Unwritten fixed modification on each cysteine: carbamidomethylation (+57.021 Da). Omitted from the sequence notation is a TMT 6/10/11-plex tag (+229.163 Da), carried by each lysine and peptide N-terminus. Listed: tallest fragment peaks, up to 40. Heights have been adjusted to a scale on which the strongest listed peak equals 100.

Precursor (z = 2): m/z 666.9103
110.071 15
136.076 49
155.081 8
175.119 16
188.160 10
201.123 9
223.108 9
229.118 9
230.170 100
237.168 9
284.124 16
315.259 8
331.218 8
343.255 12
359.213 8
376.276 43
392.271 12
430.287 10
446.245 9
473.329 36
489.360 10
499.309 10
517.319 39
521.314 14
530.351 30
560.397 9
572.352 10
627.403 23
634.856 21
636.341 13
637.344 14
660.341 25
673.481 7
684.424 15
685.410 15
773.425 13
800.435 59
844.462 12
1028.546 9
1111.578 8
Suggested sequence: ESVDLALK
Match confidence: fair
Alternative assignments: TEAEIALK [speculative]
Peaks accounted for (top candidate): intact tag (230.17), y(1) (376.28), a(3) (517.32), b(4) (660.34), b(5) (773.43), b(6) (844.46), y(2) (489.36), b(2) (446.25), y(3) (560.40), b(1) (359.21), a(1) (331.22), y(4) (673.48)
Probably mixed in: ISSPADLDASGAGPGPK (3+, m/z 666.70): b(2) (430.29), y(2) (473.33), y(3) (530.35), y(4) (627.40), y(5) (684.42), b(5) (685.41), b(6) (800.44), b(8) (1028.55)

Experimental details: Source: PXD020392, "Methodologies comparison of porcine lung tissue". This one is from Sus scrofa domesticus. Sample conditions: material: lung tissue; tmt mix: control and hydrogen sulfide inhalation lung samples; fraction: fraction 4. Proteolysis: trypsin. Spectra were recorded on Orbitrap Fusion Lumos using HCD fragmentation.